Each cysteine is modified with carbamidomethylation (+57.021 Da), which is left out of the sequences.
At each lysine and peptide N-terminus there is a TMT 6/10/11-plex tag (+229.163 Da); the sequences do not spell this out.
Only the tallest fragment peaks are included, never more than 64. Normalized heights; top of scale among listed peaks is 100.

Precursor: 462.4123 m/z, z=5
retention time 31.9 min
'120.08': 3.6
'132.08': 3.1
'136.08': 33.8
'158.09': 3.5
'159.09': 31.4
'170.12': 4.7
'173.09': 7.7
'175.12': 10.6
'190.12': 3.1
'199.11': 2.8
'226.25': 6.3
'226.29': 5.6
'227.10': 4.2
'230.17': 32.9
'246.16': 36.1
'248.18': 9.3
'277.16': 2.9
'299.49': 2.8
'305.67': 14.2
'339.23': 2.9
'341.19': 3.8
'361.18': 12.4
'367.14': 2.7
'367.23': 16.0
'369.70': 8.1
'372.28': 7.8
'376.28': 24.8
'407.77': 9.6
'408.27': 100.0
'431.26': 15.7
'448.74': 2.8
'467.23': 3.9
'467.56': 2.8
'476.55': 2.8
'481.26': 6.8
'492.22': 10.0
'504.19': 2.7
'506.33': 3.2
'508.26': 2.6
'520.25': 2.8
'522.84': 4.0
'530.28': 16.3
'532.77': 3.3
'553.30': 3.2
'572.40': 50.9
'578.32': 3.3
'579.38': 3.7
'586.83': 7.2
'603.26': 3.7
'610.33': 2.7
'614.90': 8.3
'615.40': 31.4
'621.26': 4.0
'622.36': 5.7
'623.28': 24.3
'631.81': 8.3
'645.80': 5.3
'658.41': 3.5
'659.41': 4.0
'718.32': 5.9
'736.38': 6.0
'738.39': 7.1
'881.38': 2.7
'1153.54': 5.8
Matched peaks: y1 +R (175.12); y2 +A (246.16); y3 +D (361.18); y4 +M (492.22); y5 +E (621.26); y6 +P (718.32); y7 +Y (881.38); b1 +H (367.23); b2 +W (553.30); b2++ (277.16); b3 +G (610.33); b3++ (305.67); b4++ +A (341.19); b5 +G (738.39); b5++ (369.70); b7++ +WD (520.25); b9 +GG (1153.54); b10++ +H (645.80); b11+++ +H (476.55); y1-NH3 (158.09); y5-H2O (603.26); a1 (339.23); internal DGGH (367.14); imm. Y (136.08); imm. W (159.09); tag ion (230.17)
Top candidate: HWGAGWDGGHHYPEMDAR
Posterior probability: 99%
Competing matches: none in contention
PTMs: only the fixed ones; Molecular formula: C100[13C]4H139N30[15N]O28S; Bond coverage: 15 of 17; Source protein: Cdc42 effector protein 1 (CDC42EP1, Q00587); Observed mass: 2307.025 Da; Residues the ladder does not order: W6-D7

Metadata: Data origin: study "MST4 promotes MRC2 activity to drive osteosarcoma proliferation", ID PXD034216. The analysed material came from Homo sapiens. Experimental condition: strain: SaOS-2; material: osteosarcoma cells; tmt mix: MST4 overexpression and empty vector control, three replicates each. The sample was digested using trypsin. MS instrument: Orbitrap Fusion | fragmentation: HCD.